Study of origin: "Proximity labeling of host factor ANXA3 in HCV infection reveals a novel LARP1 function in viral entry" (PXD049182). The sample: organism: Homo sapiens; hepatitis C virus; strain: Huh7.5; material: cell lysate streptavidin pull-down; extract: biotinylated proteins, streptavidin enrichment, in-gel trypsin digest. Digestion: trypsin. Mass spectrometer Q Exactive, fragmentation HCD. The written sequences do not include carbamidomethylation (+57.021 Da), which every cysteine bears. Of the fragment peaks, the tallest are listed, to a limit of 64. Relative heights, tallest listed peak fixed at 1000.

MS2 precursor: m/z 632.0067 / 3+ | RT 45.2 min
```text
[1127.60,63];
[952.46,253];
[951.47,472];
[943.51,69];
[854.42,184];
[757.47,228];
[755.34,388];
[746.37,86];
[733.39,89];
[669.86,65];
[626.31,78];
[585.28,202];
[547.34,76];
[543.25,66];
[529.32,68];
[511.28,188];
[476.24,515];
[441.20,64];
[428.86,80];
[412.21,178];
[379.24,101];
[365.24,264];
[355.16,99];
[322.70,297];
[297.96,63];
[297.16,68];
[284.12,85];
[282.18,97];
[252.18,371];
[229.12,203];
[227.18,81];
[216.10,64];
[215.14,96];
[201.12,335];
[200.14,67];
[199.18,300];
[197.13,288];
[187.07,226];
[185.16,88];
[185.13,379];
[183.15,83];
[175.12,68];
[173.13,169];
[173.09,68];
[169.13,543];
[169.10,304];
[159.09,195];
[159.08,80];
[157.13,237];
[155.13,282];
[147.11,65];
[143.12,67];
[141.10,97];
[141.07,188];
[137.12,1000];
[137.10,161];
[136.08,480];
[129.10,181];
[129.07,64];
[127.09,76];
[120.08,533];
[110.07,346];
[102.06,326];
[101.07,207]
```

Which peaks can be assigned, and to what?
y1 +K[+8.0142]	155.13
y2 +P	252.18
y3 +C	412.21
y4 +V	511.28
y5 +D	626.31
y6 +E	755.34
y7 +V	854.42
y8 +P	951.47
y8(2+)	476.24
b2 +AD	187.07
b3 +P	284.12
b4 +A	355.16
b7 +IK[+8.0142]E	733.39
y1-H2O	137.12
a2	159.08
int. PAI	282.18
int. IK[+8.0142]E	379.24
int. PVED	441.20
E immonium	102.06

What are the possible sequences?
#1 ADPAIK[+8.0142]EPLPVEDVCPK[+8.0142]	secure, 99%

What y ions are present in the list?
y1, y2, y3, y4, y5, y6, y7 and y8.

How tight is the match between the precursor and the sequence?
The m/z should be 632.0036 in theory, so the error is +5.0 ppm.

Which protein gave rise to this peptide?
A-kinase anchor protein 1, mitochondrial (AKAP1, Q92667, Homo sapiens), residues 50 to 66.